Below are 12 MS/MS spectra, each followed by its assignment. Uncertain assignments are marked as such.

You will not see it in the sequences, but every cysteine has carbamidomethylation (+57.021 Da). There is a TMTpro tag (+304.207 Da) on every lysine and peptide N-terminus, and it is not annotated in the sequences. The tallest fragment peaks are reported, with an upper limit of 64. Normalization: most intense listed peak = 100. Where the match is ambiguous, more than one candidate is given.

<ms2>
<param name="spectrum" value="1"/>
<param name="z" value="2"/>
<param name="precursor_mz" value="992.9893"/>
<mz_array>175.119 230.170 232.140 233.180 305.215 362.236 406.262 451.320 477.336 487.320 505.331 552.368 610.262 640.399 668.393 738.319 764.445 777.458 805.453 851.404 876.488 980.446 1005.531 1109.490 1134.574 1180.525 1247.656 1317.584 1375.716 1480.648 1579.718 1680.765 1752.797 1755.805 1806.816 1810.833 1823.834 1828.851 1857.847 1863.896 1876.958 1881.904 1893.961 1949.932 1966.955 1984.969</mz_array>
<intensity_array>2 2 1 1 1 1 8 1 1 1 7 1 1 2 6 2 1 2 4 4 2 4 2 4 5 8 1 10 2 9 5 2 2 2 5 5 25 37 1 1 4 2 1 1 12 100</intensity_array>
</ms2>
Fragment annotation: -
Candidate sequences: no confident match

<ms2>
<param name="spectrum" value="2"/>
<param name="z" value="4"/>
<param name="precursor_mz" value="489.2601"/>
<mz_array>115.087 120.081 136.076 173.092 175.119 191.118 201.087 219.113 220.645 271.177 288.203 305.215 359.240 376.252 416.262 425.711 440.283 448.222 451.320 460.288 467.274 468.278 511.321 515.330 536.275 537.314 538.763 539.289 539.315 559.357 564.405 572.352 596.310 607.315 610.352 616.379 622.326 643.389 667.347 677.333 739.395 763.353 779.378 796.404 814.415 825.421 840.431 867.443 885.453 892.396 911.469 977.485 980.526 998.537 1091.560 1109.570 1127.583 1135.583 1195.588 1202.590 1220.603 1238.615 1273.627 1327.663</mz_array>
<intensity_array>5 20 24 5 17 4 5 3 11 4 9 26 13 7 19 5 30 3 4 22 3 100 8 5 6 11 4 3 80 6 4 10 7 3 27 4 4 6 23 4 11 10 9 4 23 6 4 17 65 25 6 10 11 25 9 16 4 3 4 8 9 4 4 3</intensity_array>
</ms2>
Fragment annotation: -
Candidate sequences: not identified

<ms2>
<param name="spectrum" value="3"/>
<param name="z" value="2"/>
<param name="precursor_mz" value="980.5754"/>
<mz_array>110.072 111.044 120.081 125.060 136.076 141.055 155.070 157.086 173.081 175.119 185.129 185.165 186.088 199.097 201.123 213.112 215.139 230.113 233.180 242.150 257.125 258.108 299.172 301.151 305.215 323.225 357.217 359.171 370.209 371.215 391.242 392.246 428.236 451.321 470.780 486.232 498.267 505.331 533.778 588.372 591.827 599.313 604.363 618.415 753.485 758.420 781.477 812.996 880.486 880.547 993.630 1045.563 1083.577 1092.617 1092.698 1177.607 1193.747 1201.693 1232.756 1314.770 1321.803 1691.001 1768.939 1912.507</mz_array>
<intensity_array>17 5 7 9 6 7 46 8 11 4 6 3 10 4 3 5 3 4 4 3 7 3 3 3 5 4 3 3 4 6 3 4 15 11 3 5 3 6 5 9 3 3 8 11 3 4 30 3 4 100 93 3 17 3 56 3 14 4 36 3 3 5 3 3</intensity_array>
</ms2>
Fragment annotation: -
Candidate sequences: no reliable match

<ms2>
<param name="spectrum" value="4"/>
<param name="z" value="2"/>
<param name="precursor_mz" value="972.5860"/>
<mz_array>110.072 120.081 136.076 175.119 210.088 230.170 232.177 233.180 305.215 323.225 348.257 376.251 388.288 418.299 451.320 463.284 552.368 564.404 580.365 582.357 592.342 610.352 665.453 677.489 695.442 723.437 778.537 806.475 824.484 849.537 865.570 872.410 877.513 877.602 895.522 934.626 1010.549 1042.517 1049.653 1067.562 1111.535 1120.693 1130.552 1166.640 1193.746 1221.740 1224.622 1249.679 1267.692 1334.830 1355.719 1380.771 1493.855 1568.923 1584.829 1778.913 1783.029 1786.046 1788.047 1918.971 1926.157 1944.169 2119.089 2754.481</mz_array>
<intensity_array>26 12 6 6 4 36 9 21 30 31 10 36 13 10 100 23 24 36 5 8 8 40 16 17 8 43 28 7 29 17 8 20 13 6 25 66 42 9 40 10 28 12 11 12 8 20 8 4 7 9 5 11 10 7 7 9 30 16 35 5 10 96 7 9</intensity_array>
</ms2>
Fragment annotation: -
Candidate sequences: none found

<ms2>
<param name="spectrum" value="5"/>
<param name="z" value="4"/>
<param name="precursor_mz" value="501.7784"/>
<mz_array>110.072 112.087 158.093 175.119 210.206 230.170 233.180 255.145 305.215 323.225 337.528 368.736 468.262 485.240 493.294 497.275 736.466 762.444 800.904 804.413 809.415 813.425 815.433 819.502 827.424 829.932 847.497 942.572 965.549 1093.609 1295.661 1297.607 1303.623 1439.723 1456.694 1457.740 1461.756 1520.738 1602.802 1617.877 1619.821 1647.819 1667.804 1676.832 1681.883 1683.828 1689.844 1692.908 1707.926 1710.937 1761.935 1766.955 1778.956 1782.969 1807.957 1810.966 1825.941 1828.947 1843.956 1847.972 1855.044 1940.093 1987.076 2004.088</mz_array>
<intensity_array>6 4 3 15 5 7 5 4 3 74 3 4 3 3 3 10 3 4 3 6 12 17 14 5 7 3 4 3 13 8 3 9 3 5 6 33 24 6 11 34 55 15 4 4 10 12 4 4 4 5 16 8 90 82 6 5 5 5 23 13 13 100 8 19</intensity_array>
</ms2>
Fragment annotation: -
Candidate sequences: no reliable match

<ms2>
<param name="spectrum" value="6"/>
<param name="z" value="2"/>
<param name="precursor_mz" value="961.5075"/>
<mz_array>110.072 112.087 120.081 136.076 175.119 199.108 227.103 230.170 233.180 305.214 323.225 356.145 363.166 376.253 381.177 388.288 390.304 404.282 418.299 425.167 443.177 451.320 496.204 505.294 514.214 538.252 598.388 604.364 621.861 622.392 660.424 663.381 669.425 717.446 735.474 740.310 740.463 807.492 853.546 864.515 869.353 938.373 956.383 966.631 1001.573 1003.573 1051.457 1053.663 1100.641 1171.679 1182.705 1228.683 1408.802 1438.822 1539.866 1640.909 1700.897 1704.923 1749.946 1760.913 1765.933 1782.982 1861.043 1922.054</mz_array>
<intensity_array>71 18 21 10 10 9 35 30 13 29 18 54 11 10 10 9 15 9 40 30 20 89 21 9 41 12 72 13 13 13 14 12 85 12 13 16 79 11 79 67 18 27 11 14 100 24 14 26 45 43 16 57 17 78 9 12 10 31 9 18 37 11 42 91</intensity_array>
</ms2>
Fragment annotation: -
Candidate sequences: unknown

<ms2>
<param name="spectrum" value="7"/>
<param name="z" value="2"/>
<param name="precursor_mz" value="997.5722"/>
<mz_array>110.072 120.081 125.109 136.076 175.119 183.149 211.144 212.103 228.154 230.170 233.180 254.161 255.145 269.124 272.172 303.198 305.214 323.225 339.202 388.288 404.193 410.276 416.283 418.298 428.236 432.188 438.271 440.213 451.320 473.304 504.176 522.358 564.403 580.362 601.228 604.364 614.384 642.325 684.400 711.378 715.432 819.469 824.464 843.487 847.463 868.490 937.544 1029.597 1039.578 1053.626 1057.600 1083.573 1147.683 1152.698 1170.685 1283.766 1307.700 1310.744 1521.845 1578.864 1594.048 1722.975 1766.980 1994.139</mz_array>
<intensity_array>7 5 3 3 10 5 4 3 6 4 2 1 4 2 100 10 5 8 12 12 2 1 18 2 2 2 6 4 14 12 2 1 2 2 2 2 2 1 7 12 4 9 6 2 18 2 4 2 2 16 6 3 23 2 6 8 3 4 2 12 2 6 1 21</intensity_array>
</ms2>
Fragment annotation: -
Candidate sequences: unidentified

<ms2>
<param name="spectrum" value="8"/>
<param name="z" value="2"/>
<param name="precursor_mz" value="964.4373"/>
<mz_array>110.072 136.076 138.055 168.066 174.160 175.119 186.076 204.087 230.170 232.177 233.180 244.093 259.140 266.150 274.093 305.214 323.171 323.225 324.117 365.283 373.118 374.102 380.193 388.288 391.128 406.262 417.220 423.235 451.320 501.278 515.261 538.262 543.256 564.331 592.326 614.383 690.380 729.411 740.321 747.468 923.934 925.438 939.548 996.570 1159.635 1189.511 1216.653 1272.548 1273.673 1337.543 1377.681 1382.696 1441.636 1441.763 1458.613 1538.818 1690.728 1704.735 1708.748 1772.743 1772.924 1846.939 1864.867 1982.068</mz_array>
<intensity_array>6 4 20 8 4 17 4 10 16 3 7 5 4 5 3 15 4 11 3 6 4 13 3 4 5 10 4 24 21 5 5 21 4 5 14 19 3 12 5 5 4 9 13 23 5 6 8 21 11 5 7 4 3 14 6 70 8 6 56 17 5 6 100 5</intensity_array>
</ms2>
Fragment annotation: -
Candidate sequences: unidentified

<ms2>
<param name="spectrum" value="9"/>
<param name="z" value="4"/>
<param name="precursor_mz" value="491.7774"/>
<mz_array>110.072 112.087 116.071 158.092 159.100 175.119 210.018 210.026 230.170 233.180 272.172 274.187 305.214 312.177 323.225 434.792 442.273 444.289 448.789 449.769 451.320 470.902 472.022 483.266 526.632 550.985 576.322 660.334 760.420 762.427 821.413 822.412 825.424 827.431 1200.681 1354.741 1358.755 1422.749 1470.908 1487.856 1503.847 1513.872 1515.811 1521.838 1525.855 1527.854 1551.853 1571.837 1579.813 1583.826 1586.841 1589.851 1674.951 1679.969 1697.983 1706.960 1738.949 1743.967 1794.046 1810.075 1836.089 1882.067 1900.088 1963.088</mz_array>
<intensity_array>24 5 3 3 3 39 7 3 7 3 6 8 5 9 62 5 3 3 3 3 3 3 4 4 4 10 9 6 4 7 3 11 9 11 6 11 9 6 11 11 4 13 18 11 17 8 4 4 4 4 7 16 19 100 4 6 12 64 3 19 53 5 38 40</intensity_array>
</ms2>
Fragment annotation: -
Candidate sequences: not identified

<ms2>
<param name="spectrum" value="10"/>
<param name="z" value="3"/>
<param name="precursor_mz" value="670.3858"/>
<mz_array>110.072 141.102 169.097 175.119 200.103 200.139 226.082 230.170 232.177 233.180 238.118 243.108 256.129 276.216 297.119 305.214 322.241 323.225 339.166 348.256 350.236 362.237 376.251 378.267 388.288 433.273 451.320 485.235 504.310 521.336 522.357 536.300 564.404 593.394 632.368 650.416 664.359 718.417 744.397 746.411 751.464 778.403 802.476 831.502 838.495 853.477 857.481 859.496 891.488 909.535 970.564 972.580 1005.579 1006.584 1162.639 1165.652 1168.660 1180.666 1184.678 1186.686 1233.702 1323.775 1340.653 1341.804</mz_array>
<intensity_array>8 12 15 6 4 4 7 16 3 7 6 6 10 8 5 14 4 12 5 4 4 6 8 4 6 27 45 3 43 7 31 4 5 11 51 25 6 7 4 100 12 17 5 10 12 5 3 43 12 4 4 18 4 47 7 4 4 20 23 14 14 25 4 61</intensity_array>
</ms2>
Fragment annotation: -
Candidate sequences: not identified

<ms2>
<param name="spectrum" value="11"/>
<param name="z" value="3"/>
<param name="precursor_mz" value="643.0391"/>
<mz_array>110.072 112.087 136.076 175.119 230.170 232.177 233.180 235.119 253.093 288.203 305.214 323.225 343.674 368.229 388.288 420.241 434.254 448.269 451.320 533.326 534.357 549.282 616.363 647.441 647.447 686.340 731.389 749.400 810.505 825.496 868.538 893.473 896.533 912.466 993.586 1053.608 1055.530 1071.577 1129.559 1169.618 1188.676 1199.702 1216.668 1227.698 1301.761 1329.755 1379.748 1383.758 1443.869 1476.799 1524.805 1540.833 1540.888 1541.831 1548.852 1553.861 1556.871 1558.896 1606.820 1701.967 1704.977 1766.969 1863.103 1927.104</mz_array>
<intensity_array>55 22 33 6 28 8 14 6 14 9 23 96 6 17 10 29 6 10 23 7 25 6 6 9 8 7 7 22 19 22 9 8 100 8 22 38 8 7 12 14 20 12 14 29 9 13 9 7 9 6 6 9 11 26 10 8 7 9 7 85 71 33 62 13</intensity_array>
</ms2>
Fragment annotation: -
Candidate sequences: no reliable match

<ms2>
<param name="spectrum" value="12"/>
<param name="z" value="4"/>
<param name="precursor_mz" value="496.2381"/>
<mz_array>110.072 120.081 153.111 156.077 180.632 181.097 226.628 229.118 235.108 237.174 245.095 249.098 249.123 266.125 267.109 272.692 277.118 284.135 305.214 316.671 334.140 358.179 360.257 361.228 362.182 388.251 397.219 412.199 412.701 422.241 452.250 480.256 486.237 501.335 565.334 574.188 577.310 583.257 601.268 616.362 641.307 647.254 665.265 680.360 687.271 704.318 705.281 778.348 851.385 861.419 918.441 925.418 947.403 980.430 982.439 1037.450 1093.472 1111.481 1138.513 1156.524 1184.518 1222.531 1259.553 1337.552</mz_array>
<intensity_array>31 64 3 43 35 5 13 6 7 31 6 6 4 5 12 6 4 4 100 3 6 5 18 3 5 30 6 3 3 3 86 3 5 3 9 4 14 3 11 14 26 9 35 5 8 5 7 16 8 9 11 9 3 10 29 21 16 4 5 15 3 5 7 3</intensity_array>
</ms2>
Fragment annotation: -
Candidate sequences: unassigned

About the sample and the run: Sample origin: Python bivittatus. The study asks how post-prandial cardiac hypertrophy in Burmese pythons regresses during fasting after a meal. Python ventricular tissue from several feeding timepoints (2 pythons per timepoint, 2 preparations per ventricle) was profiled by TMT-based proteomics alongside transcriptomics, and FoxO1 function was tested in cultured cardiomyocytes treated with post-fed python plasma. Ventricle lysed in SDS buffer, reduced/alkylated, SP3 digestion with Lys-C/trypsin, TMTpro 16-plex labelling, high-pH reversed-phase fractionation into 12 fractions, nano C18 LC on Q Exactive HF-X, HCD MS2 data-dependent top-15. Protease: trypsin. Mass spectrometer used: Q Exactive HF-X. Fragment m/z values are singly charged equivalents where a charge could be assigned, and as recorded otherwise.